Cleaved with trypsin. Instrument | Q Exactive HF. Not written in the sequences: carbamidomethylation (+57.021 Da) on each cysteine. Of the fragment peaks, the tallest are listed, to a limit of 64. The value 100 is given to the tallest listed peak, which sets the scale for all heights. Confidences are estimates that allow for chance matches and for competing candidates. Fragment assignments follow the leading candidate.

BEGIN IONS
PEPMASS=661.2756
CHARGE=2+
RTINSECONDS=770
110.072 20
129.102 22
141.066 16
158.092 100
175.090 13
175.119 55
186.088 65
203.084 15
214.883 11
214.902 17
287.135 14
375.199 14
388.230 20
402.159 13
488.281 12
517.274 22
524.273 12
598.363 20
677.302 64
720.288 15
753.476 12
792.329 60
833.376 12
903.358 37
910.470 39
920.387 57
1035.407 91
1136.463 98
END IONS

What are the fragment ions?
ion	m/z
a_2	158.09
y_1	175.12
b_2	186.09
b_3	287.14
y_3	388.23
b_4	402.16
y_4	517.27
y_5	677.30
y_6	792.33
y_7-NH3	903.36
y_7	920.39
y_8	1035.41
y_9	1136.46

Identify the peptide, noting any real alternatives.
NATDQDCENVR, 99%

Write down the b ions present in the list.
b2, b3 and b4.